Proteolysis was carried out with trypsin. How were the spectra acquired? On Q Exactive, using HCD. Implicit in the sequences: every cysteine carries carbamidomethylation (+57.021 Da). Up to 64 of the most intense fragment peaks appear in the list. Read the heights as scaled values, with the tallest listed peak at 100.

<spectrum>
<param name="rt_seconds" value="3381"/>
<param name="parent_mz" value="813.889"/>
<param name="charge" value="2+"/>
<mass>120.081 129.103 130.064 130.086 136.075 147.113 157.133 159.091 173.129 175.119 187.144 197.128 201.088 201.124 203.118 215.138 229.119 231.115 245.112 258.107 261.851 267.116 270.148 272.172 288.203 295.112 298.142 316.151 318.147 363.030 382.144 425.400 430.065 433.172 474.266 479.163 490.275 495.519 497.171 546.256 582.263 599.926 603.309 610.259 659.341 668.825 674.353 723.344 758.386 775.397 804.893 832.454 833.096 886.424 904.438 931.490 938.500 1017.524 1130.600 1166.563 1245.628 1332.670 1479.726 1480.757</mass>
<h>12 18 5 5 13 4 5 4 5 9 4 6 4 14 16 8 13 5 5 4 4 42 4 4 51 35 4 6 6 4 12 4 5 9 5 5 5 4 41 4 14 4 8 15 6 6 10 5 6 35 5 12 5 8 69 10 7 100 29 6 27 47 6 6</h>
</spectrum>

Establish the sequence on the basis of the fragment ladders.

For the precursor at m/z 813.889 in charge state 2+, the neutral mass is 1625.763 Da.

From the C-terminus, the y series, with water plus one proton (19.018) as its origin:
y1 175.119: +156.101 = R
y2 288.203: +113.084 = L/I
y 474.266: +186.063 = a gap, perhaps W, or A + D, or E + G
y 603.309: +129.043 = E
y 674.353: +71.044 = A
y 775.397: +101.044 = T
y 904.438: +129.041 = E
y 1017.524: +113.086 = L/I
y 1130.600: +113.076 = L/I
y 1245.628: +115.028 = D
y 1332.670: +87.042 = S
y 1479.726: +147.056 = F
Delta (MH+ - last y): 147.04 = M(+15.99)

Stepping through the b ions from the N-terminus, beginning from a proton (1.007):
b2 295.112: +294.105 = a gap, perhaps F + M(+15.99), or M + Y
b3 382.144: +87.032 = S
b4 497.171: +115.027 = D
b5 610.259: +113.088 = L/I
b6 723.344: +113.085 = L/I

That gives M[Oxidation]FSDLLETAE<186.063>LR; these steps do not settle the rest. L stands for leucine or isoleucine, which have the same mass.

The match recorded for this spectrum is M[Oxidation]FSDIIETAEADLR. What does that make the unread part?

186.063 = AD (calculated 186.064)
The peptide's calculated mass is 1625.761 Da.

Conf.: 99%
Identified fragments: 175.119 y1, 288.203 y2, 474.266 y4, 603.309 y5, 674.353 y6, 775.397 y7, 904.438 y8, 1017.524 y9, 1130.600 y10, 1245.628 y11, 1332.670 y12, 1479.726 y13, 295.112 b2, 382.144 b3, 497.171 b4, 610.259 b5, 723.344 b6, 886.424 y8-H2O, 231.115 b2-CH4SO, 318.147 b3-CH4SO, 433.172 b4-CH4SO, 479.163 b4-H2O, 546.256 b5-CH4SO, 659.341 b6-CH4SO, 267.116 a2, 582.263 a5, 804.893 prec-H2O++, 201.088 internal AE, 201.124 internal DI-CO, 229.119 internal DI, 298.142 internal SDI-H2O, 316.151 internal SDI, 120.081 imm(F)